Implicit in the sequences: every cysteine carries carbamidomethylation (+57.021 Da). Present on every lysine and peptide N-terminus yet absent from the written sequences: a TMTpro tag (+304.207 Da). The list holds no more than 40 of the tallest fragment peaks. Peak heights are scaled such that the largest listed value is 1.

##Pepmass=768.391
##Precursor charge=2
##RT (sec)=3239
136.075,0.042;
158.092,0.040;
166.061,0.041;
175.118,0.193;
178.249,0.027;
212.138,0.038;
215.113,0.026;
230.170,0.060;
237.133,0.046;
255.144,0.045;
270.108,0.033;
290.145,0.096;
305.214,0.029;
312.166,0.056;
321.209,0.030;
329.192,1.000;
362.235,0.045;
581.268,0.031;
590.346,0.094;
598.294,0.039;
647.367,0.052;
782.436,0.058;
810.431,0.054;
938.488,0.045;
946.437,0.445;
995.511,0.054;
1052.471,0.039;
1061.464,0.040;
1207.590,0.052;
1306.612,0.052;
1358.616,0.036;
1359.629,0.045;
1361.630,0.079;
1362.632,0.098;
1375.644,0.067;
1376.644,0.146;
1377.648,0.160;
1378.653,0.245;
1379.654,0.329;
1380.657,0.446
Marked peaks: imm Y (136.075), y1-NH3+ (158.092), y1+ (175.118), y2-NH3+ (255.144), internal GPD (270.108), tag ion (305.214), y3-NH3+ (312.166), y3+ (329.192), b1+ (362.235), y6-NH3+ (581.268), b3+ (590.346), y6+ (598.294), b4+ (647.367), a5+ (782.436), b5+ (810.431), b6+ (938.488), y9+ (946.437), b7+ (995.511), y10+ (1061.464), b9+ (1207.590)
Top hit: GLDGYQGPDGPR (near certain)
Modifications: only the fixed ones
Backbone bonds with an ion: 9 of 11
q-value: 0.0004
Source protein: Collagen alpha-2(IV) chain (COL4A2, P08572)
Protein positions: 323-334
Neutral mass: 1534.767 Da
Residues whose order the peaks leave open: P8-D9, G10-P11

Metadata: The analysed material came from Homo sapiens. Conditioned medium (secretome) of IMR-90 fibroblasts; trypsin digestion, TMT labelling, pooling and fractionation; LC-MS/MS on an Orbitrap Fusion Lumos. Conditions of this sample: strain: IMR-90; material: lung fibroblast culture supernatant (secretome); method: TMT multiplexed, Orbitrap Fusion Lumos; extract: tryptic peptides. For digestion, trypsin was used.